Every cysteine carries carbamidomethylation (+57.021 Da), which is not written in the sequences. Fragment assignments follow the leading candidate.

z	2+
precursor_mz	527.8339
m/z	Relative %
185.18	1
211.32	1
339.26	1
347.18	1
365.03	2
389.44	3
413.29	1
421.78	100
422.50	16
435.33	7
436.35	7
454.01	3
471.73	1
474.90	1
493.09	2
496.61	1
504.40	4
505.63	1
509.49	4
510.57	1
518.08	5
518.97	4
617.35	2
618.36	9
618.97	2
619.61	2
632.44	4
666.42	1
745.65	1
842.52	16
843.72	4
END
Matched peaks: 389.44 -> y3, 421.78 -> y7 2+, 504.40 -> y4, 632.44 -> y5, 842.52 -> y7
Top candidate: LVPLKDTIR
Certainty: very strong
Mods: none
Precursor mass error: -1.3 ppm
Backbone bonds with an ion: 4 of 8
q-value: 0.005
Source protein: ATP synthase subunit beta (M408DRAFT_19768, A0A0C2X5T8)
Protein positions: 984-992
Taxon: Serendipita vermifera
Neutral mass: 1053.653 Da

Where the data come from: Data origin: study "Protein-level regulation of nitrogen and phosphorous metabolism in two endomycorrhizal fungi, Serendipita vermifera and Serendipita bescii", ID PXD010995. Derived from Serendipita vermifera MAFF 305830. Conditions of this sample: method: 2D LC-MS/MS, LTQ Orbitrap. The peptides result from digestion with trypsin. Fragment m/z values are accurate only to about 0.5.